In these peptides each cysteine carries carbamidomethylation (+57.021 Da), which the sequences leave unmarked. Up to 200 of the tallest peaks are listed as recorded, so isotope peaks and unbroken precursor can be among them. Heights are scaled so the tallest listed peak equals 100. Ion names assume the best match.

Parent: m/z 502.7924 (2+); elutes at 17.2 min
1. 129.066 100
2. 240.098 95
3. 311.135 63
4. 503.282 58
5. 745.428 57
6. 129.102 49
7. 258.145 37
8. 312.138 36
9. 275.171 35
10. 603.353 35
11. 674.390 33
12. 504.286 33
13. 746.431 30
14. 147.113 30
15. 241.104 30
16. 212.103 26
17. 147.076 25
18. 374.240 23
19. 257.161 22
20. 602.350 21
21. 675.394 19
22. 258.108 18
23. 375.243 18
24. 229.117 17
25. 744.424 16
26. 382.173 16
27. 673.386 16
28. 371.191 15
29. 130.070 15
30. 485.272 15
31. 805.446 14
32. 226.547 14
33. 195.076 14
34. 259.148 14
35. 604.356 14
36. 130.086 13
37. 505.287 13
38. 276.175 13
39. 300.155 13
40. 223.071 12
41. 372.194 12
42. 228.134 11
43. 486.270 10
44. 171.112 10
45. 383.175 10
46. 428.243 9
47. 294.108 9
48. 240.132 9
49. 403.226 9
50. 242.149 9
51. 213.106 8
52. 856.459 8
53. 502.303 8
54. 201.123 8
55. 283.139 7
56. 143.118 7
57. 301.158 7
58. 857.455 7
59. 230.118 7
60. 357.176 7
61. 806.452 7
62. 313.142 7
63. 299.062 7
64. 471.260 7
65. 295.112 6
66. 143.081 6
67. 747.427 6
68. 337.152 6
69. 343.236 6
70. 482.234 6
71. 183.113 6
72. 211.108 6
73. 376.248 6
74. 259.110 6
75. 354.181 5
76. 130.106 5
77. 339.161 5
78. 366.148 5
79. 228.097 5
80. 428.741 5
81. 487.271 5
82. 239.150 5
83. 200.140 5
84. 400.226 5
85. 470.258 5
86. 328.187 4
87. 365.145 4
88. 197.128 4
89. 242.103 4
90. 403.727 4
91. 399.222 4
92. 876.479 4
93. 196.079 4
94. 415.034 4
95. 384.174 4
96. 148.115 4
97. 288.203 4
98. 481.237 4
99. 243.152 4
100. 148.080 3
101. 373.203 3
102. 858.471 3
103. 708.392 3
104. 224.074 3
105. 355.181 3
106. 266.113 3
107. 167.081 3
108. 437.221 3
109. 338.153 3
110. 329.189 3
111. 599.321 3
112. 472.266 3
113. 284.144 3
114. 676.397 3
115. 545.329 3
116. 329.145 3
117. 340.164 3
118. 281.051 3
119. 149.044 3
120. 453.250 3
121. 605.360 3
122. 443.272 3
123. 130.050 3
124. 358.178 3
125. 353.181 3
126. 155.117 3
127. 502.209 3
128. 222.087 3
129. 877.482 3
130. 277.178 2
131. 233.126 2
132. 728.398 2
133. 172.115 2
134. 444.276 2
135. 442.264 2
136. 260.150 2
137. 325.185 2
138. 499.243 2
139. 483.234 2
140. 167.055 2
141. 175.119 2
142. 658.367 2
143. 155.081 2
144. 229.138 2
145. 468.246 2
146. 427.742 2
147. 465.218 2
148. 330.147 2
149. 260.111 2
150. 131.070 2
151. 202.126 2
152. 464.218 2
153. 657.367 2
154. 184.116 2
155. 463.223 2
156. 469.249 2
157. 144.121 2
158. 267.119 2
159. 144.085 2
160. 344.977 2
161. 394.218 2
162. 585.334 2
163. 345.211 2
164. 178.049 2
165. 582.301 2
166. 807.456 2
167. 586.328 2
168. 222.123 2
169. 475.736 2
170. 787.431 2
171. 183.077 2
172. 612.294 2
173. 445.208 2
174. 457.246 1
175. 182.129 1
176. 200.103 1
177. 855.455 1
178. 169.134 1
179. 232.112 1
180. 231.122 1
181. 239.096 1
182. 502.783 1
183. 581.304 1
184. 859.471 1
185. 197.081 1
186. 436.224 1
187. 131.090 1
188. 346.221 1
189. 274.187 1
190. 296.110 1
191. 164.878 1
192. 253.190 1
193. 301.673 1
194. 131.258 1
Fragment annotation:
- y(1)+, 147.113
- y(3)+, 343.236
- y(5)+, 545.329
- y(6)+, 708.392
- y(7)+, 805.446
- y(7)++, 403.226
- y(8)+, 876.479
- b(2)+, 200.140
- b(8)+, 858.471
- y(1)-H2O+, 129.102
- y(1)-NH3+, 130.086
- y(7)-H2O+, 787.431
- y(7)-H2O++, 394.218
- b(2)-H2O+, 182.129
- b(2)-NH3+, 183.113
- y(1)-NH3+ isotope, 131.090
- y(1)+ isotope, 148.115
- b(2)-NH3+ isotope, 184.116
- y(7)++ isotope, 403.727
- y(7)+ isotope, 806.452
- y(7)+ 2nd isotope, 807.456
- b(8)+ isotope, 859.471
- y(8)+ isotope, 877.482
Top candidate: KAPYTTPVK 90%
Elemental formula: C47H77N11O13; Calculated mass: 1003.5702 Da; Share of listed intensity explained: 10%; Bonds covered: 6 of 8; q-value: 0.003; Protein match: Probable glycine dehydrogenase (decarboxylating) subunit 2 (gcvPB, H9UCE6); Protein positions: 452-460; Protein's organism: Fervidobacterium pennivorans; Measured neutral mass: 1003.570 Da
Apparently also in the isolation window: EQAAVEVQK (2+), giving b(2)+ 258.108, y(2)+ 275.171, b(3)+ 329.145, y(3)+ 374.240, y(4)+ 503.282, y(5)+ 602.350, y(6)+ 673.386, y(7)+ 744.424

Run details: The biological material was derived from Fervidobacterium pennivorans DSM 9078. Proteins were cut into peptides with trypsin. Recorded on Orbitrap Exploris 480.